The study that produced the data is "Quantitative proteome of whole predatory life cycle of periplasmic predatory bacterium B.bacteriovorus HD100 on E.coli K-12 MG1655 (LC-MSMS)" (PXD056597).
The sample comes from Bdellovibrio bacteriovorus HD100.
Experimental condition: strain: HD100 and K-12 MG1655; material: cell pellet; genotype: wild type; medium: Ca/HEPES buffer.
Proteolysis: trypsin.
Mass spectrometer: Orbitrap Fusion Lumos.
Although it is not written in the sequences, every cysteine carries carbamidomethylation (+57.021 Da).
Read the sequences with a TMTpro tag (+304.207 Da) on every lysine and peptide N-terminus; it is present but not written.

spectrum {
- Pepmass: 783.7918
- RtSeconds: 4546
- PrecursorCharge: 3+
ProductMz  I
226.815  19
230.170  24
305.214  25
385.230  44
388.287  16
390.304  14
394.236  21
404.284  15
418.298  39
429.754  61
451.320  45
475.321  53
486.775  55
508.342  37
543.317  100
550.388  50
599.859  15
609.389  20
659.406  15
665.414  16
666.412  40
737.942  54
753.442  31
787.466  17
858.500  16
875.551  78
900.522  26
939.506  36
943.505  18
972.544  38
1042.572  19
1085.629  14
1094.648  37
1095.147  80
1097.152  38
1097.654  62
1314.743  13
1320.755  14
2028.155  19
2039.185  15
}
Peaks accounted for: 451.320 y1+ | 508.342 y2+ | 609.389 y3+ | 666.412 y4+ | 753.442 y5+ | 939.506 y7+ | 404.284 b1+ | 475.321 b2+ | 659.406 b4+ | 787.466 b5+ | 858.500 b6+ | 972.544 b7+ | 1085.629 b8+ | 305.214 cleaved tag
Proposed sequence: VAPSQANILVLGESGTGK
Confidence: almost certain, 99%
Modified residues: only the fixed ones; Calculated monoisotopic mass: 2348.3561 Da; Precursor mass error: -1.1 ppm; Intensity explained: 30%; Precursor neutral mass: 2348.354 Da; Residues whose order the peaks leave open: P3-S4, L9-L11, G12-E13